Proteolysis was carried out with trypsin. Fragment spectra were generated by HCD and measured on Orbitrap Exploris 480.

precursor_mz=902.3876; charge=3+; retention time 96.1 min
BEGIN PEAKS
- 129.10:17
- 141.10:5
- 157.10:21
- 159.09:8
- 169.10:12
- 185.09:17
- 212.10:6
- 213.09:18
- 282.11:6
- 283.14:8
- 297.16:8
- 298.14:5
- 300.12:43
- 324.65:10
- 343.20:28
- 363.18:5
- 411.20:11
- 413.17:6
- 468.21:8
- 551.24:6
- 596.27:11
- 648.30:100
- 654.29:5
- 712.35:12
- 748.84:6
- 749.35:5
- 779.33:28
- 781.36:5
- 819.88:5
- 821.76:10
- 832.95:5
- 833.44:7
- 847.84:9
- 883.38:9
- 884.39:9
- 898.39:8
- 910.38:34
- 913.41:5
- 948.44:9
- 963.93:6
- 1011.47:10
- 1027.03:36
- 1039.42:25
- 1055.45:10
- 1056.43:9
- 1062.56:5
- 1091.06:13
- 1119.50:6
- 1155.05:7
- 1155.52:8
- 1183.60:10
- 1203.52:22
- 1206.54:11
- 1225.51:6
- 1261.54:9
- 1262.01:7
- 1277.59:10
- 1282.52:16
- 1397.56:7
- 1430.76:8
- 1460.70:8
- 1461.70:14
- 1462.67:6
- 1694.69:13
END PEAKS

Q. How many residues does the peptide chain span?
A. Residues: 25.

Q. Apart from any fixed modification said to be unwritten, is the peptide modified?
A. No, there is none to report.

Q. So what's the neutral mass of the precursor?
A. Neutral mass = 3 × (m/z − 1.00728) = 2704.141 Da.

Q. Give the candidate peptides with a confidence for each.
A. SPDPAQSEAKPEADGWEMMPGMMGR
Posterior probability: 99%

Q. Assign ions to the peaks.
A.
- 363.18: y(3)
- 551.24: y(5)
- 648.30: y(6)
- 324.65: y(6)++
- 779.33: y(7)
- 910.38: y(8)
- 1039.42: y(9)
- 1225.51: y(10)
- 1282.52: y(11)
- 1397.56: y(12)
- 1694.69: y(15)
- 847.84: y(15)++
- 1055.45: y(19)++
- 1203.52: y(22)++
- 185.09: b(2)
- 300.12: b(3)
- 468.21: b(5)
- 596.27: b(6)
- 883.38: b(9)
- 1011.47: b(10)
- 898.39: b(17)++
- 282.11: b(3)-H2O
- 157.10: a(2)
- 141.10: int. PA-CO
- 169.10: int. PA
- 213.09: int. PD
- 297.16: int. PAQ
- 413.17: int. PEAD
- 159.09: imm. W
- 884.39: b(9) 13C

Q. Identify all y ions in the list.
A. y3, y5, y6, y7, y8, y9, y10, y11, y12, y15, y19 and y22.

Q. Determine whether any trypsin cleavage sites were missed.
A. No missed cleavages.

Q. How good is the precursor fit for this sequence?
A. That is an error of +0.7 ppm, since the calculated m/z is 902.3869.

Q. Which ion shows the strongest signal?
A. The signal at m/z 648.30 is annotated y(6): the last 6 residues (PGMMGR), charge 1+.